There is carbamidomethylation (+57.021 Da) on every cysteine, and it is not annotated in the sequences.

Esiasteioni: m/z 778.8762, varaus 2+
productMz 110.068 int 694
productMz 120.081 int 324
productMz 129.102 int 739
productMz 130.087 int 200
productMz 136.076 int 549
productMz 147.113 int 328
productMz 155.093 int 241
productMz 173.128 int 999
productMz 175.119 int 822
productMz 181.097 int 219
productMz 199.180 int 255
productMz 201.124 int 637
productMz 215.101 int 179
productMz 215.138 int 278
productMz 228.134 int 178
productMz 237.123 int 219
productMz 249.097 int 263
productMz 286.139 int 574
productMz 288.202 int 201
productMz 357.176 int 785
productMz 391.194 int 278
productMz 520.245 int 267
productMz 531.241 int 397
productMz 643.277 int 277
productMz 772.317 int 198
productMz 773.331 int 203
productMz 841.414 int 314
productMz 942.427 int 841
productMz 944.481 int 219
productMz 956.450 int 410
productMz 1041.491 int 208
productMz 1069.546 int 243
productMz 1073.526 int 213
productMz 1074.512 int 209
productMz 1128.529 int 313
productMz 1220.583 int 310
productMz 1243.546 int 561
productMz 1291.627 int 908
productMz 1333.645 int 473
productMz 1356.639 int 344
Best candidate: HQAFEAELAANAER
Confidence: 90%
Also possible: nothing close
Calculated monoisotopic mass: 1555.7379 Da
Cleavages seen: 5 of 13
Protein: Spectrin alpha chain (A0A5K4F8H0)
Protein positions: 1538-1551
Organism: Schistosoma mansoni
Measured neutral mass: 1555.738 Da
Order not shown by the fragments: H1-Q2, A6-E13
Fragment annotation: 175.119 = y1, 944.481 = y9, 1073.526 = y10, 1220.583 = y11, 1291.627 = y12, 249.097 = b2-NH3, 120.081 = imm(F)

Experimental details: The biological material was derived from Schistosoma mansoni. Conditions of this sample: material: male head; time: adult, 45 days after mouse infection; sex: male. The proteins had been digested by trypsin.